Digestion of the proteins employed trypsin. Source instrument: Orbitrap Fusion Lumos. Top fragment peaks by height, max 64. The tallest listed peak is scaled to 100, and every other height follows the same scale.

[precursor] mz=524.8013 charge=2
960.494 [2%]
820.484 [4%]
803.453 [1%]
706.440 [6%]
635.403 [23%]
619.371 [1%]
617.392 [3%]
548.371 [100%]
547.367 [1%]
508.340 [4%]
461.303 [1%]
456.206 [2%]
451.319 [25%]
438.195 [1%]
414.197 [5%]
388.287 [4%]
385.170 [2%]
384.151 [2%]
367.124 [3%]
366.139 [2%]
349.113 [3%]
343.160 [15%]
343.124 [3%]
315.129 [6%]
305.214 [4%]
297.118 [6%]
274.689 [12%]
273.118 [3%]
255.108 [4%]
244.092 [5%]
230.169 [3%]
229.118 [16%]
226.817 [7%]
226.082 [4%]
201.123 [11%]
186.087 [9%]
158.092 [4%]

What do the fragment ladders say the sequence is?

Precursor m/z 524.8013, charge 2+, neutral mass 1047.588 Da.

Stepping through the y ions from the C-terminus, beginning from water plus a proton (19.018):
y1 451.319: +432.301 = K(+304.21)
y2 548.371: +97.052 = P
y3 635.403: +87.032 = S
y4 706.440: +71.037 = A
y5 820.484: +114.044 = N
From the last y ion up to MH+: 228.11 = possibly D + L/I, or E + V, or M + P (order not shown)

b series (read from the N-terminus; start 1.007, a proton):
b2 229.118: +228.111 = possibly D + L/I, or E + V, or M + P (order not shown)
b3 343.160: +114.042 = N
b4 414.197: +71.037 = A
From the final b ion to the whole peptide (MH+ minus water): 616.39 = a gap of unknown composition

Sequence with mass gaps: [228.111]NASPK(+304.21).

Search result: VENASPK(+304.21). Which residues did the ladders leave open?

228.111 Da is VE, whose residues add up to 228.111.
Calculated mass 1047.589 Da; observed 1047.588 Da.

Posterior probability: 99%
What each peak is:
158.092 → internal NA-CO
186.087 → internal NA
201.123 → a2+
226.082 → internal EN-H2O
229.118 → b2+
244.092 → internal EN
255.108 → internal NAS-H2O
273.118 → internal NAS
297.118 → internal ENA-H2O
305.214 → whole tag
315.129 → internal ENA
343.160 → b3+
414.197 → b4+
451.319 → y1+
548.371 → y2+
617.392 → y3-H2O+
635.403 → y3+
706.440 → y4+
803.453 → y5-NH3+
820.484 → y5+